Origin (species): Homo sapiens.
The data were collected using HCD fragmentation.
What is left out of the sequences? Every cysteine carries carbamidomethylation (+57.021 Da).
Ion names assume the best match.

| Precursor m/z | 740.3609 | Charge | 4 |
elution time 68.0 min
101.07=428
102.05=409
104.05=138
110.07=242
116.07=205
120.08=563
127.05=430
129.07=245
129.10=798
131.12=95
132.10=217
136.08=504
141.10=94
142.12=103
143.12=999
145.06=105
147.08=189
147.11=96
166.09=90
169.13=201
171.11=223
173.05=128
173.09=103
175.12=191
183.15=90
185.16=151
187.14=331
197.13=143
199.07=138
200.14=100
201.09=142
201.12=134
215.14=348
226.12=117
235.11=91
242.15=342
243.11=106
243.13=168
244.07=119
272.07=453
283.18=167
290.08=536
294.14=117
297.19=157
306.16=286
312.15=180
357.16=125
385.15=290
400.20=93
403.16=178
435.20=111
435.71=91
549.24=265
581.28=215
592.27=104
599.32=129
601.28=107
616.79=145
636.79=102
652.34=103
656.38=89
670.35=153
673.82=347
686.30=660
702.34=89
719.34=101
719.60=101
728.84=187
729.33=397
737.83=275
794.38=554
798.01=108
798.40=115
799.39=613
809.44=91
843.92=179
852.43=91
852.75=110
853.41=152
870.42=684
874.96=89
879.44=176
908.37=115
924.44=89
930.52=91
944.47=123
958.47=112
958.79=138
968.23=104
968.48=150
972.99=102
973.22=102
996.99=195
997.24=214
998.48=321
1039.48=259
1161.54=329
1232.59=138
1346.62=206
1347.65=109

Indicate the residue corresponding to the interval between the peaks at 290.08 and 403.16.
A difference of 113.08 is observed; it matches leucine or isoleucine (L/I), residue mass 113.08.

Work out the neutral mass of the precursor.
A neutral mass of 2957.414 Da follows from (m/z − 1.00728) × 4.

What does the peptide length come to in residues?
Residue count: 27.

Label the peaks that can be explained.
101.07: immonium Q, 102.05: a1, 104.05: immonium M, 110.07: immonium H, 127.05: internal-GS-H2O, 136.08: immonium Y, 143.12: internal-AV-CO, 145.06: internal-GS, 171.11: internal-AV, 173.09: internal-AE-CO, 175.12: y1, 200.14: internal-AK, 201.09: internal-AE, 235.11: internal-AY, 242.15: internal-LQ, 243.11: internal-QN, 272.07: b2-H2O, 290.08: b2, 297.19: internal-PAK, 306.16: y2, 385.15: b3-H2O, 400.20: y6++, 403.16: b3, 435.20: y3, 435.71: y7++, 549.24: y4, 581.28: y9++, 592.27: b12-H2O++, 601.28: b12++, 616.79: y10++, 636.79: b13++, 673.82: y11++, 686.30: y5, 728.84: y12-H2O++, 729.33: y12-NH3++, 737.83: y12++, 794.38: y13++, 799.39: y6, 843.92: y14++, 852.75: y24+++, 870.42: y7, 879.44: y15++, 998.48: y8, 1161.54: y9, 1232.59: y10, 1346.62: y11

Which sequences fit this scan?
1) ECLPAKGTGSAEAVLQNAYQAIHNEMR [very high]

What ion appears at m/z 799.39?
The signal at m/z 799.39 corresponds to y6, namely the last 6 residues (IHNEMR), charge 1+.